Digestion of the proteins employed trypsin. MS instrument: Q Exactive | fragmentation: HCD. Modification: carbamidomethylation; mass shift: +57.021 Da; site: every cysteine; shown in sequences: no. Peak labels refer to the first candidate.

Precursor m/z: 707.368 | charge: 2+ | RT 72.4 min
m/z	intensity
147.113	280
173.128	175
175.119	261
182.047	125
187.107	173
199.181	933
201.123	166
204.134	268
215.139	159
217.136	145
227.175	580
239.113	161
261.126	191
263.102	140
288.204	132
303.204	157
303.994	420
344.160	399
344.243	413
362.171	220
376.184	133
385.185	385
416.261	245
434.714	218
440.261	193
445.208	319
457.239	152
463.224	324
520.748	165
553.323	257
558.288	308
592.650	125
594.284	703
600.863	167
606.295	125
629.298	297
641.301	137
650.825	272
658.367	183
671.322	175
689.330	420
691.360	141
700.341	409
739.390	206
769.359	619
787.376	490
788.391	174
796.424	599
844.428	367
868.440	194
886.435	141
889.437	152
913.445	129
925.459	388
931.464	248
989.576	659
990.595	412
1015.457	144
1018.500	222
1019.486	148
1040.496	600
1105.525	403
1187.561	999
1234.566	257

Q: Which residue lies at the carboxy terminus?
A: Residue: arginine (R).

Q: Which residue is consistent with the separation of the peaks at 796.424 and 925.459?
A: Gap of 129.035 observed, consistent with residue mass 129.043 for glutamate (E).

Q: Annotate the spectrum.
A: {"175.119": "y1 +R", "288.204": "y2 +I", "416.261": "y3 +Q", "553.323": "y4 +H", "739.390": "y5 +W", "796.424": "y6 +G", "925.459": "y7 +E", "1040.496": "y8 +D", "520.748": "y8^2", "1187.561": "y9 +F", "594.284": "y9^2", "650.825": "y10^2 +L", "227.175": "b2 +IL", "199.181": "a2", "376.184": "internal LFD"}

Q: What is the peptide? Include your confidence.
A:
- ILFDEGWHQIR [confident, 99%]
Another precursor seems to contribute: HTFSGVASVESSSGEAFHVGK (3+, m/z 707.34): y1 147.113, y2 204.134, b2 239.113, y3 303.204, y4 440.261, y6 658.367, b7 700.341, b8 787.376, y8 844.428, y9 931.464, y10 1018.500, y11 1105.525, y12 1234.566